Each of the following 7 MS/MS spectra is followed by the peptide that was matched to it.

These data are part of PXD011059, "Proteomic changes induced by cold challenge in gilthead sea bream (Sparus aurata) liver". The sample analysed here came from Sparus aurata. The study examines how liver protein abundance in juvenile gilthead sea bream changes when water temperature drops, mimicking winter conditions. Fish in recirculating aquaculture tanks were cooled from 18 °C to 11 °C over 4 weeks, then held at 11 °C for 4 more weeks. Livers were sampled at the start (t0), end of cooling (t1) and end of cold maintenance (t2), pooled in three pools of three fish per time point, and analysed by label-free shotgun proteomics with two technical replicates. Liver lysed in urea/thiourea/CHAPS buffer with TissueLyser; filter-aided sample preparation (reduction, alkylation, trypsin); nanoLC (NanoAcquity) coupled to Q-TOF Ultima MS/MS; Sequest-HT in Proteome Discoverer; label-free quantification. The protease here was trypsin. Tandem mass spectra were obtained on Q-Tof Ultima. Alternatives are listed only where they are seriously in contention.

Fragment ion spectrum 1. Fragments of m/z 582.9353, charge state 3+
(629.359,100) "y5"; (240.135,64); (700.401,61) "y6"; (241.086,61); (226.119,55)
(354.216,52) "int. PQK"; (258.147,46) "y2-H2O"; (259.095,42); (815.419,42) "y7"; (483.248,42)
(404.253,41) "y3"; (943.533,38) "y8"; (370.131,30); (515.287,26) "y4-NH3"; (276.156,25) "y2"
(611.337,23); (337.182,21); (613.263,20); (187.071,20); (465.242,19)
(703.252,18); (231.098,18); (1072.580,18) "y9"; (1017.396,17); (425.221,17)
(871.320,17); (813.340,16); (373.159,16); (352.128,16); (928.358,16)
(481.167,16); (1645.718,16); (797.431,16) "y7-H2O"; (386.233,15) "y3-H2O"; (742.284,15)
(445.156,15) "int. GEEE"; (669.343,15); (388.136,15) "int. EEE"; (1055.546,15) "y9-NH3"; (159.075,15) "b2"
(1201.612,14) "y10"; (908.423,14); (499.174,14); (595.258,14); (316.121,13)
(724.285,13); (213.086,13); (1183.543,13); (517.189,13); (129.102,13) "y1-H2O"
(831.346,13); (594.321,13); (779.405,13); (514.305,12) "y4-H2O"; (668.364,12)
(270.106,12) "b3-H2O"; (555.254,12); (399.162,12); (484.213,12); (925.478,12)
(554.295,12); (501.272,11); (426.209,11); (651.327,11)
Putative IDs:
1. TGEEEEEKDAPQKEK (very strong)

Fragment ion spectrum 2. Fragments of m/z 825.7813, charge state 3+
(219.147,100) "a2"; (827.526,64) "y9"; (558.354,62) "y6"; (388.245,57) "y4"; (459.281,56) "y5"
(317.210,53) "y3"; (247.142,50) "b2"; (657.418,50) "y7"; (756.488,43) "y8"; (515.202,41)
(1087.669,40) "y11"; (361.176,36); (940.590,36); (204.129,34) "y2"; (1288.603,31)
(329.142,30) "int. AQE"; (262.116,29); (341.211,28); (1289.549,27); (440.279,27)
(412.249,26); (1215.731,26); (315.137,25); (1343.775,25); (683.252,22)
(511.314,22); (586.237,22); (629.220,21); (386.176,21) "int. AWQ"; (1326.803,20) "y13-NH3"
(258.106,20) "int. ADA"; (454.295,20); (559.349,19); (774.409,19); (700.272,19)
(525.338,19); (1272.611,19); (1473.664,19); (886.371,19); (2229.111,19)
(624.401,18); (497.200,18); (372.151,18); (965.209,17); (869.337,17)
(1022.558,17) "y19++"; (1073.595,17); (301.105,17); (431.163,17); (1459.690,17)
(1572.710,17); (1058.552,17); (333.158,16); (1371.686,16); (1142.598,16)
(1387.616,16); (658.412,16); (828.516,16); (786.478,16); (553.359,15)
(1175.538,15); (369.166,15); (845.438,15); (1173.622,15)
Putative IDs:
1. VFNADAQEAWQKFLAVVVAALGK (strong)

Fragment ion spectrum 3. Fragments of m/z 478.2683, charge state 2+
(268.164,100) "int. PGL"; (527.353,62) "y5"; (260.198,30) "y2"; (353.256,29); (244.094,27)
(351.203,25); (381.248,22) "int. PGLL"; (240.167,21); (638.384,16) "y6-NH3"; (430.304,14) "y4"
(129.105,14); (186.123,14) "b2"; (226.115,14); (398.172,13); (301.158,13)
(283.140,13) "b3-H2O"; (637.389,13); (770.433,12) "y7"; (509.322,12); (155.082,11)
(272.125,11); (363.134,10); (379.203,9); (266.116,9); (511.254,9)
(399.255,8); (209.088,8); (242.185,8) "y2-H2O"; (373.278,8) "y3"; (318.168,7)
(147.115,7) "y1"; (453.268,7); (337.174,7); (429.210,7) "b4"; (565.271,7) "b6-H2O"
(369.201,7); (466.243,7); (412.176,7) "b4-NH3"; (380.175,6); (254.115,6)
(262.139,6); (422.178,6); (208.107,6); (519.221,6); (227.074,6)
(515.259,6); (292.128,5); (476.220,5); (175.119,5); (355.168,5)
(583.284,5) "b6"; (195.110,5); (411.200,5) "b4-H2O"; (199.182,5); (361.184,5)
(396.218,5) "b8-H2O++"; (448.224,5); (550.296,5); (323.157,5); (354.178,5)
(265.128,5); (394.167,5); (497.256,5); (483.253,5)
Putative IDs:
1. GKDQPGLLK (very strong)

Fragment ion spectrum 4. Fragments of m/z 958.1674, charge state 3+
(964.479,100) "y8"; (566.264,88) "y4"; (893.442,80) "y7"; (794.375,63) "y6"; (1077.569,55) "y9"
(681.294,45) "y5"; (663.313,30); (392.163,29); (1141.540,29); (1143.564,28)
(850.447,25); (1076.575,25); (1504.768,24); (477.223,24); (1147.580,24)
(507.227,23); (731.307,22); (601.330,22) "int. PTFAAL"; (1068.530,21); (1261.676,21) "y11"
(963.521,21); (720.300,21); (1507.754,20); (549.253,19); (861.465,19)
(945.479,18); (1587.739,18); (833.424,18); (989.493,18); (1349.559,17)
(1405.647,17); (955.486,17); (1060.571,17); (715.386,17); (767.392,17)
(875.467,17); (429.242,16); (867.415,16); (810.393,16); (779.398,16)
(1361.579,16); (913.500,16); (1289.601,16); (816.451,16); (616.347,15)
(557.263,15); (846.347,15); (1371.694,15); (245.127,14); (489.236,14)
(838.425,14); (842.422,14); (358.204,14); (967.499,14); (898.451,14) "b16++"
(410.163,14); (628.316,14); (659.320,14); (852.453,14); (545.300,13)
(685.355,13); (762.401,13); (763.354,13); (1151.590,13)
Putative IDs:
1. YLDEQALFSKPTFAALLAVLDNYNR (strong)

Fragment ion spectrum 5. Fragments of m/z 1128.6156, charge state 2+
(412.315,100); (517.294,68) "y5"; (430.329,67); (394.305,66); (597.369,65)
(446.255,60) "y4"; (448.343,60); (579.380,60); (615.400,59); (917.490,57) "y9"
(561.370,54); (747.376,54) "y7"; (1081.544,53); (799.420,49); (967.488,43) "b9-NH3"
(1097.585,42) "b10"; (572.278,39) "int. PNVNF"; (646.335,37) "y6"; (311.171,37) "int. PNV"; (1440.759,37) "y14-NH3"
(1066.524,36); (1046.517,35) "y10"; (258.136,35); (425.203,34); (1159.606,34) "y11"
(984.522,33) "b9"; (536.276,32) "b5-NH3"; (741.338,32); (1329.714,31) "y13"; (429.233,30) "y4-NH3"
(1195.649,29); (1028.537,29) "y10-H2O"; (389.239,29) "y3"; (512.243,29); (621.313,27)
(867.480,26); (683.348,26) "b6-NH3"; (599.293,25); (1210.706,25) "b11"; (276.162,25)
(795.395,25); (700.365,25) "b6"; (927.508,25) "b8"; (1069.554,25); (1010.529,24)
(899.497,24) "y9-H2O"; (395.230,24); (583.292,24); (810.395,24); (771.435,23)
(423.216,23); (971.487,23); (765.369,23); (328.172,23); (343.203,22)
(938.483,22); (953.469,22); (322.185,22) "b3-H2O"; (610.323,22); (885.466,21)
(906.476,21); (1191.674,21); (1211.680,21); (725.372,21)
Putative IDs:
1. KPNVNFVQGLIEGLTEAGLEK (very strong)

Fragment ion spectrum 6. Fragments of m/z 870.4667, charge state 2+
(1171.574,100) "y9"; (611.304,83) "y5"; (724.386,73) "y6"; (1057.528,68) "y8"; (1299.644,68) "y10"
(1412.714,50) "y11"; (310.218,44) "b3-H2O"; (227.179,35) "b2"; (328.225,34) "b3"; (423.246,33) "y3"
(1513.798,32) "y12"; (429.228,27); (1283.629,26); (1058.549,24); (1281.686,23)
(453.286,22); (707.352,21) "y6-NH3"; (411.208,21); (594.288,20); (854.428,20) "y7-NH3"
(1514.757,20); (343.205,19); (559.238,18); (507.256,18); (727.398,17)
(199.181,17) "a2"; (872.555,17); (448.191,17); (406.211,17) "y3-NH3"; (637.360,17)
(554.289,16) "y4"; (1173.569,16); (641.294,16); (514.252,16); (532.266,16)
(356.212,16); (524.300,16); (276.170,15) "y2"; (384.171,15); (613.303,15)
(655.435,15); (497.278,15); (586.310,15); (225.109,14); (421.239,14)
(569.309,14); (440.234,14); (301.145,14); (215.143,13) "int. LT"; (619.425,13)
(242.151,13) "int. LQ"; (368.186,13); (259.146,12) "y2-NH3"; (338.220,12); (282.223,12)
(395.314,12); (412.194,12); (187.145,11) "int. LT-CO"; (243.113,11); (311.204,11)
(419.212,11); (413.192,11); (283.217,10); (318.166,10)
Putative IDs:
1. LLTLQNWFLGMFTR (very strong)

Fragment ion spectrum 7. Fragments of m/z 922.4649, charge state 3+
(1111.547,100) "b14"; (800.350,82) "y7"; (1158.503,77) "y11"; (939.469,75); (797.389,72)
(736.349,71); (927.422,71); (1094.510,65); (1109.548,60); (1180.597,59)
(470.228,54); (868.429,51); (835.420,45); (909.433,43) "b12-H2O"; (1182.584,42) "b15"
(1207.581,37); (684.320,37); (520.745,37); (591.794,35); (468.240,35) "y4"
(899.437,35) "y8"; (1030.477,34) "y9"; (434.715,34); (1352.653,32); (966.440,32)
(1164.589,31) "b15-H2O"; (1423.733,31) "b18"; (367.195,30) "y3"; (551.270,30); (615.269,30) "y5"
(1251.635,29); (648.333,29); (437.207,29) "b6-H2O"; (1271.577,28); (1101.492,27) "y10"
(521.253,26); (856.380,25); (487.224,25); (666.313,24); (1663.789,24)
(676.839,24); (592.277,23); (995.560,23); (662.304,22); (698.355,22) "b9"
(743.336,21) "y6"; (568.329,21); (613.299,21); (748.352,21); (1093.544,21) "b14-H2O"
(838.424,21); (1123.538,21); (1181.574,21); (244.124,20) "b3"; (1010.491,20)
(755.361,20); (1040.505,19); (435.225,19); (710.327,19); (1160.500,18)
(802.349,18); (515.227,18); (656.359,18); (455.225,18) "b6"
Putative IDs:
1. TAAPGGGSVSAAIAALGAALGAMVGQM(+15.99)TYGK (strong)